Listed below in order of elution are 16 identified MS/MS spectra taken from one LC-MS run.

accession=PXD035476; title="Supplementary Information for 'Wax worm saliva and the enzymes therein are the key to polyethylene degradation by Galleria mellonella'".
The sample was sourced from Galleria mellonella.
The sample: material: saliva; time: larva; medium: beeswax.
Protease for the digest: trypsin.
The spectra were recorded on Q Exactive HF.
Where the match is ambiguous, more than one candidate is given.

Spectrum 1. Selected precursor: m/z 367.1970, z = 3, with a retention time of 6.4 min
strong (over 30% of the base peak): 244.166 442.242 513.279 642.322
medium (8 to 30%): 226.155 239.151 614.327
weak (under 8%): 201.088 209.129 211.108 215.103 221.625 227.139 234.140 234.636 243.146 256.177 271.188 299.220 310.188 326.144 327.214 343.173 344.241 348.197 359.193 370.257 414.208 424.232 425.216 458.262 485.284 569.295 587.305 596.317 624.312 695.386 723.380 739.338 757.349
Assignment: VRADAEVDPK
Match probability: 0.99
Other candidates: none close
Elemental formula: C46H78N14O17 | Precursor error: +2.0 ppm
Fragment annotation:
201.09 internal-AE
215.10 internal-VD
221.63 b4++
226.16 y2-H2O
227.14 y2-NH3
239.15 b2-NH3
244.17 y2
256.18 b2
299.22 a3
310.19 b3-NH3
327.21 b3
343.17 internal-RAD
359.19 y3
414.21 internal-RADA
424.23 b4-H2O
425.22 b4-NH3
442.24 b4
458.26 y4
485.28 a5
513.28 b5
569.30 y5-H2O
587.31 y5
614.33 a6
624.31 b6-H2O
642.32 b6
723.38 b7-H2O

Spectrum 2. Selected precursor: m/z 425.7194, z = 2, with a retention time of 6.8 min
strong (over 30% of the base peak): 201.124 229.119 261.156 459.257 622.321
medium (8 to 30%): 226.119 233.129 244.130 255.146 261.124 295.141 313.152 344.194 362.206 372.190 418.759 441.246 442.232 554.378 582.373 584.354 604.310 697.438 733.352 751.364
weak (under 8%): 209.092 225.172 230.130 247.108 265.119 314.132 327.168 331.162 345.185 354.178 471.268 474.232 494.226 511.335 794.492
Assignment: VEYPTNK
Match probability: 0.99
Other candidates: none close
Elemental formula: C38H59N9O13 | Precursor error: +1.2 ppm
Fragment annotation:
201.12 a2
229.12 b2
230.13 y4++
233.13 internal-YP-CO
244.13 y2-NH3
261.12 internal-YP
261.16 y2
295.14 internal-PTN-H2O
313.15 internal-PTN
344.19 y3-H2O
362.21 y3
441.25 y4-H2O
442.23 y4-NH3
459.26 y4
604.31 y5-H2O
622.32 y5
733.35 y6-H2O
751.36 y6

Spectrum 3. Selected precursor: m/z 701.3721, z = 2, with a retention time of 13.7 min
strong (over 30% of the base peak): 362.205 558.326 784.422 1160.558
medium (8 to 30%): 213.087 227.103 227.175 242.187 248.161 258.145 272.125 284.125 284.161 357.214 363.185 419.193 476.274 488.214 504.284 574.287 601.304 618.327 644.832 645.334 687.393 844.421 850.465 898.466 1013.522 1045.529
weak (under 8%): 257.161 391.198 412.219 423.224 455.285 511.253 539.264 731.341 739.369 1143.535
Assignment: IKDFNPEPVSQK
Match probability: 0.99
Other candidates: none close
Elemental formula: C63H100N16O20 | Precursor error: -0.2 ppm
Fragment annotation:
227.10 internal-PE
242.19 b2
257.16 y2-H2O
258.15 y2-NH3
284.16 internal-PVS
357.21 b3
362.21 y3
391.20 internal-KDF
412.22 internal-PVSQ
423.22 internal-PEPV
488.21 internal-FNPE
504.28 b4
558.33 y5
601.30 b5-NH3
618.33 b5
644.83 y11++
645.33 y11++ isotope
784.42 y7
844.42 b7
898.47 y8
1045.53 y9
1143.54 y10-NH3
1160.56 y10

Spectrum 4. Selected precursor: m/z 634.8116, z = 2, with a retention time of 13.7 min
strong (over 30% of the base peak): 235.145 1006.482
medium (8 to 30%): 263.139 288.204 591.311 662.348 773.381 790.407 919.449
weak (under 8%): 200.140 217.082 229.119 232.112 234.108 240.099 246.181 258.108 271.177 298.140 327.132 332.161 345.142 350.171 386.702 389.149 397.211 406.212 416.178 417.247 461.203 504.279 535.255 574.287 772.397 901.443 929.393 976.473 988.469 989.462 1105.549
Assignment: YVSEQASSELR
Match probability: 0.99
Other candidates: none close
Elemental formula: C53H85N15O21 | Precursor error: +3.3 ppm
Fragment annotation:
217.08 internal-SE
235.15 a2
240.10 internal-EQ-H2O
258.11 internal-EQ
263.14 b2
271.18 y2-NH3
288.20 y2
327.13 internal-SEQ-H2O
332.16 b3-H2O
345.14 internal-SEQ
350.17 b3
386.70 y7-H2O++
416.18 internal-SEQA
417.25 y3
461.20 b4-H2O
504.28 y4
574.29 y5-NH3
591.31 y5
662.35 y6
772.40 y7-H2O
773.38 y7-NH3
790.41 y7
901.44 y8-H2O
919.45 y8
988.47 y9-H2O
989.46 y9-NH3
1006.48 y9
1105.55 y10

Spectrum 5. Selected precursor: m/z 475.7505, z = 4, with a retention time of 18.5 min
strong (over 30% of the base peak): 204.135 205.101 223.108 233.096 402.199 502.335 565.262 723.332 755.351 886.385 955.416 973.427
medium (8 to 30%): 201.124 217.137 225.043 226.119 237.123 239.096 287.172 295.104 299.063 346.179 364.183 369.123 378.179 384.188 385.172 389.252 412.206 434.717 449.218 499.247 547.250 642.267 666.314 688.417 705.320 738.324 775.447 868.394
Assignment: KC(+57.02)HSEIIEQSWLNKK
Match probability: 0.99
Other candidates: none close
Elemental formula: C83H134N24O25S | Precursor error: +3.0 ppm
Fragment annotation:
378.18 b6++
389.25 y3
434.72 b7++
499.25 b8++
502.34 y4
642.27 b5
688.42 y5
738.32 b6-NH3
755.35 b6
775.45 y6

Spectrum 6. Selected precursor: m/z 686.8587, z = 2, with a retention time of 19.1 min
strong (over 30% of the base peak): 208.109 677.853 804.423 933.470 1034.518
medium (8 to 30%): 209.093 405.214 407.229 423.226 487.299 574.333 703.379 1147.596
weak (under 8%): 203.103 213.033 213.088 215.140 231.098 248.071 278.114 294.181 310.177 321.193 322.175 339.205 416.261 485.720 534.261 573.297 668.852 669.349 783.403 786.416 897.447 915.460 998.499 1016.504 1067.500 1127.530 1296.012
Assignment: QPLTETESAQLR
Match probability: 0.99
Other candidates: none close
Elemental formula: C57H97N17O22 | Precursor error: +2.5 ppm
Fragment annotation:
203.10 internal-TE-CO
208.11 b2-H2O
209.09 b2-NH3
213.09 internal-TE-H2O
215.14 internal-LT
231.10 internal-TE
321.19 b3-H2O
322.18 b3-NH3
339.21 b3
416.26 y3
423.23 b4-NH3
487.30 y4
574.33 y5
677.85 p-H2O++
703.38 y6
786.42 y7-H2O
804.42 y7
915.46 y8-H2O
933.47 y8
1016.50 y9-H2O
1034.52 y9
1067.50 b10-H2O
1147.60 y10
Likely interfering peptide: SC(+57.02)ETNYNVPYK, 2+, precursor 687.80. Ions: b2 248.07, y2 310.18, y3 407.23, y6 783.40, y7 897.45, y8 998.50

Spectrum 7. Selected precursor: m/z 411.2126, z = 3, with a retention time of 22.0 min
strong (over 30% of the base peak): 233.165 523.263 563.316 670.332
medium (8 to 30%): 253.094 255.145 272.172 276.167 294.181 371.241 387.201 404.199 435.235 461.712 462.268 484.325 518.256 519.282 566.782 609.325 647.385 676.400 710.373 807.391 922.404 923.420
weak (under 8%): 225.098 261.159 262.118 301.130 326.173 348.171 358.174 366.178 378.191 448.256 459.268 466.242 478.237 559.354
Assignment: VPLDHFGYQR
Match probability: 0.99
Other candidates: none close
Elemental formula: C57H82N16O15 | Precursor error: +1.1 ppm
Fragment annotation:
326.17 internal-PLD
366.18 internal-LDH
378.19 y9+++
404.20 y6++
461.71 y7++
466.24 y3
518.26 y8++
523.26 y4
566.78 y9++
670.33 y5
807.39 y6

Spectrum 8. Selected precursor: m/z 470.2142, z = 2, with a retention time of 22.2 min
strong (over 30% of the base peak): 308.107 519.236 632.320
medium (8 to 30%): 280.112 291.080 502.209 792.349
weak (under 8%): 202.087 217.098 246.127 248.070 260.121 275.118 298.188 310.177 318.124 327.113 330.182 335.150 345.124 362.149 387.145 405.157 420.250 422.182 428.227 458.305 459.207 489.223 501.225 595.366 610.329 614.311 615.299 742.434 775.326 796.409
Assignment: FC(+57.02)IPSC(+57.02)R
Match probability: 0.99
Other candidates: none close
Elemental formula: C39H62N12O11S2 | Precursor error: +3.8 ppm
Fragment annotation:
248.07 internal-SC(+57.02)
260.12 y4++
280.11 a2
308.11 b2
318.12 y2-NH3
327.11 internal-PSC(+57.02)-H2O
335.15 y2
345.12 internal-PSC(+57.02)
405.16 y3-NH3
422.18 y3
501.23 y4-H2O
502.21 y4-NH3
519.24 y4
614.31 y5-H2O
615.30 y5-NH3
632.32 y5
775.33 y6-NH3
792.35 y6

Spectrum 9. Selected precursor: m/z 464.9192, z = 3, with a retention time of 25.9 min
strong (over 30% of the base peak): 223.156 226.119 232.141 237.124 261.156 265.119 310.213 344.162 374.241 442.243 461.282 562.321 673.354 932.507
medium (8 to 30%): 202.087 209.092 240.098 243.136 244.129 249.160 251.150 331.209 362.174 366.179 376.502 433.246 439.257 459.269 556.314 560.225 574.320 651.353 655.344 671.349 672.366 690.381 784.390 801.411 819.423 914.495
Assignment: YTPVIEQTSLNK
Match probability: 0.99
Other candidates: none close
Elemental formula: C62H101N15O21 | Precursor error: +4.4 ppm
Fragment annotation:
237.12 a2
243.14 internal-IE
244.13 y2-NH3
261.16 y2
265.12 b2
310.21 internal-PVI
344.16 b3-H2O
362.17 b3
374.24 y3
439.26 internal-PVIE
556.31 b5-H2O
562.32 y5
574.32 b5
672.37 y6-H2O
673.35 y6-NH3
690.38 y6
801.41 y7-H2O
819.42 y7
914.50 y8-H2O
932.51 y8

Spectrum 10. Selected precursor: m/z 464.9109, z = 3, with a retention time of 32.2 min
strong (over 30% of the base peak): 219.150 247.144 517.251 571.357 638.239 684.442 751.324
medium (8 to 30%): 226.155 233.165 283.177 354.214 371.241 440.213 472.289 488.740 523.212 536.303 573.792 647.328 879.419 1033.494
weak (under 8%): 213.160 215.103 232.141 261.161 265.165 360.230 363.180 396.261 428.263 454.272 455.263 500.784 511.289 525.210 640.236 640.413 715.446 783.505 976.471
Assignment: VFLGPKLDC(+57.02)MGR
Match probability: 0.99
Other candidates: none close
Elemental formula: C61H101N17O16S2 | Precursor error: +3.9 ppm
Fragment annotation:
219.15 a2
226.16 internal-PK
232.14 y2
233.17 internal-FL-CO
247.14 b2
261.16 internal-FL
283.18 internal-GPK
360.23 b3
363.18 y3
396.26 internal-LGPK
440.21 y7++
488.74 y8++
517.25 y9++
523.21 y4
573.79 y10++
638.24 y5
647.33 y11++
751.32 y6
879.42 y7
976.47 y8
1033.49 y9

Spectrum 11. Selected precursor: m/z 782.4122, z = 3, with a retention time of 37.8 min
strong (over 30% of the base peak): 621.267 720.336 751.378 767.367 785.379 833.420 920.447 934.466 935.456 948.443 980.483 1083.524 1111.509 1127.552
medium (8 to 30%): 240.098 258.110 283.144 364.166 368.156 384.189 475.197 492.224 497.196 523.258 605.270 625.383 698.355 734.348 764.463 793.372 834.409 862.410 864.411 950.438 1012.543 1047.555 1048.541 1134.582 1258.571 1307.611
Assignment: LKNNVGSVEAAQSLTLVEQC(+57.02)GK
Match probability: 0.90
Other candidates: none close
Elemental formula: C98H169N29O35S | Precursor error: +3.9 ppm
Fragment annotation:
364.17 y3
475.20 y4-NH3
492.22 y4
621.27 y5
720.34 y6
833.42 y7
934.47 y8
1012.54 b10
1047.56 y9
1134.58 y10

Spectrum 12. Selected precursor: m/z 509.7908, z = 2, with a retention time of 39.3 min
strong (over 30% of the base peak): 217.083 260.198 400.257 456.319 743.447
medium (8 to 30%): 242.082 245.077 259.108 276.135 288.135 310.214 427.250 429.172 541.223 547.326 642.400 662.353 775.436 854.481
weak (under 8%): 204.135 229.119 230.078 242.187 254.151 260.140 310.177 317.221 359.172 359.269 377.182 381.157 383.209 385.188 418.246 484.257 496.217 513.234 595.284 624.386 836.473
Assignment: FQTWPVLK
Match probability: 0.99
Other candidates: none close
Elemental formula: C51H75N11O11 | Precursor error: +2.3 ppm
Fragment annotation:
242.19 y2-H2O
259.11 b2-NH3
260.14 internal-TW-CO
260.20 y2
276.14 b2
288.14 internal-TW
310.21 internal-PVL
359.17 b3-H2O
359.27 y3
377.18 b3
383.21 internal-WPV
385.19 internal-TWP
427.25 y7-H2O++
456.32 y4
484.26 internal-TWPV
642.40 y5
743.45 y6
854.48 y7-NH3

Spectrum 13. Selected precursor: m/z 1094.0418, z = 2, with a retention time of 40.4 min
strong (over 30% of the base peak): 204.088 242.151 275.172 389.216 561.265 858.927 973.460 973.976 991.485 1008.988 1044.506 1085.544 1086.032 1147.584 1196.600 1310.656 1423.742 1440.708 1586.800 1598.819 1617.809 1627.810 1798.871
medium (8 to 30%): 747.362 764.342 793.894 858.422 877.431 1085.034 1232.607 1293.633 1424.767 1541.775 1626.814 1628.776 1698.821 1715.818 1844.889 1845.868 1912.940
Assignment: VAATEEYLYRPFSVGDNGAK
Match probability: 0.99
Other candidates: none close
Elemental formula: C98H147N25O32 | Precursor error: +2.1 ppm
Fragment annotation:
242.15 b3
275.17 y3
389.22 y4
561.27 y6
747.36 y8
764.34 b7
793.89 y14++
858.42 y15++
858.93 y15++ isotope
877.43 b8
973.46 y17++
991.49 y10
1008.99 y18++
1044.51 y19++
1085.03 p-H2O++
1085.54 p-NH3++
1147.58 y11
1196.60 b10
1293.63 b11
1310.66 y12
1423.74 y13
1440.71 b12
1586.80 y14
1598.82 a14
1626.81 b14
1627.81 b14 isotope
1698.82 y15-NH3
1715.82 y15
1798.87 b16
1844.89 y16
1912.94 b17

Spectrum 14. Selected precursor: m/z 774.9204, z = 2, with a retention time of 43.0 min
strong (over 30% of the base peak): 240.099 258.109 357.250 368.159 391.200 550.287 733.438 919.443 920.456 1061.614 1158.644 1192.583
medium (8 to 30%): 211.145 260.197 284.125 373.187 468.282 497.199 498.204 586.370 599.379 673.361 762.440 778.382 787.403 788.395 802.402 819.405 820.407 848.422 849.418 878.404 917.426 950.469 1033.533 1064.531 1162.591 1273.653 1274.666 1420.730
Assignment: KFDPEGIYLEPLK
Match probability: 0.99
Other candidates: none close
Elemental formula: C74H113N15O21 | Precursor error: +1.7 ppm
Fragment annotation:
211.15 internal-PL
260.20 y2
284.13 internal-PEG
357.25 y3
373.19 b3-H2O
391.20 b3
468.28 y4-H2O
599.38 y5
673.36 internal-PEGIYL
762.44 y6
787.40 b7
950.47 b8
1158.64 y10
1192.58 b10
1273.65 y11
1274.67 y11 isotope
1420.73 y12

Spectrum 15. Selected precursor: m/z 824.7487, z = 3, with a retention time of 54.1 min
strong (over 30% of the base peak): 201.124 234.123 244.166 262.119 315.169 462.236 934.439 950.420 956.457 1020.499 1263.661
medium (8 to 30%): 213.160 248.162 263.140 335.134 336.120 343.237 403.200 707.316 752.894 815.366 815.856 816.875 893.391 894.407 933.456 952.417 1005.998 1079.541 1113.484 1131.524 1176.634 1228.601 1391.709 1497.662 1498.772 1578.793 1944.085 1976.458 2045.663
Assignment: SINFVGNYWQSNADLYEKVPK
Match probability: 0.90
Other candidates: none close
Elemental formula: C114H166N28O34 | Precursor error: +4.9 ppm
Fragment annotation:
201.12 b2
234.12 internal-NF-CO
244.17 y2
262.12 internal-NF
315.17 b3
335.13 internal-GNY
343.24 y3
462.24 b4
956.46 y16++
1006.00 y17++
1079.54 y18++
1176.63 y10
1263.66 y11
1391.71 y12

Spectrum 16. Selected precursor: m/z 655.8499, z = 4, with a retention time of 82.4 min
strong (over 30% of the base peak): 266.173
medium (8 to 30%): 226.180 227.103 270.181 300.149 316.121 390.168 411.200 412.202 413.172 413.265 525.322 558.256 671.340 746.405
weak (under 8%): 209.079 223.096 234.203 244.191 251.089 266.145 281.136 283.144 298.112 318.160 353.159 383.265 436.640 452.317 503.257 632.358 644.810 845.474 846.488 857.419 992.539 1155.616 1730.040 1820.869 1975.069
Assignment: GIVLPAPYEIWPEYFVNSDVLAK
Match probability: 0.90
Other candidates: none close
Elemental formula: C127H186N26O34 | Precursor error: +3.1 ppm
Fragment annotation:
270.18 b3
383.27 b4
632.36 y6
746.41 y7
845.47 y8
992.54 y9